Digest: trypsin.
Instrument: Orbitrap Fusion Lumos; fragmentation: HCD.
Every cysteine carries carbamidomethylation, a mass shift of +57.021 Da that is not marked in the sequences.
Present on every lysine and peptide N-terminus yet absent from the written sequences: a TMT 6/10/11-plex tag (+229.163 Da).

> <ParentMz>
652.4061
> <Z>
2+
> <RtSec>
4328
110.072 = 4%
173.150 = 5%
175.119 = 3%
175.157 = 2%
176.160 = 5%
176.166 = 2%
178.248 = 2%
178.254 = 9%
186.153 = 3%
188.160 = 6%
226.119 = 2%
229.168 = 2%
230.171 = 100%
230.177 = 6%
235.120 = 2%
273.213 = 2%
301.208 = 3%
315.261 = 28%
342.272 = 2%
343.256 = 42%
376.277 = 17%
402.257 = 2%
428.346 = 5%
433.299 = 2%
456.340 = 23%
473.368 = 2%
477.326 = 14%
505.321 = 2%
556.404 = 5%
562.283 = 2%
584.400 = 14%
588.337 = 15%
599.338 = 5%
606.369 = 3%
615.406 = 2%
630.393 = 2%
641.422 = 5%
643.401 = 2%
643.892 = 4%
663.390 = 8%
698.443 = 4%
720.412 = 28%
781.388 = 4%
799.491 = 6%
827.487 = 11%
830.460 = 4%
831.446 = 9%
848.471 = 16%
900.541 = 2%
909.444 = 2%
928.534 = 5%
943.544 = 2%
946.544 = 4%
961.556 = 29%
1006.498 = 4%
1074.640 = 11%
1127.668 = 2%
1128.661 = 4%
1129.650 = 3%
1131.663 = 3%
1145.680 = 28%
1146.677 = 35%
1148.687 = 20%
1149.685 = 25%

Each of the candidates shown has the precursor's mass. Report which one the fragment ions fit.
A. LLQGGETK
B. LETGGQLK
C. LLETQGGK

A (LLQGGETK). For the b and y ions, the match counts are 14 for A, 4 for B and 7 for C.

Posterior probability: 0.99
Fragment matches: 230.171 is whole tag; 343.256 is b1; 961.556 is y7; 720.412 is y5; 315.261 is a1; 456.340 is b2; 376.277 is y1; 848.471 is y6; 477.326 is y2; 584.400 is b3; 827.487 is b6; 831.446 is y6-NH3; 663.390 is y4; 799.491 is a6; 428.346 is a2; 641.422 is b4; 556.404 is a3; 928.534 is b7; 698.443 is b5; 643.892 is p-NH3++; 830.460 is y6-H2O; 606.369 is y3; 900.541 is a7; 643.401 is p-H2O++; 943.544 is y7-H2O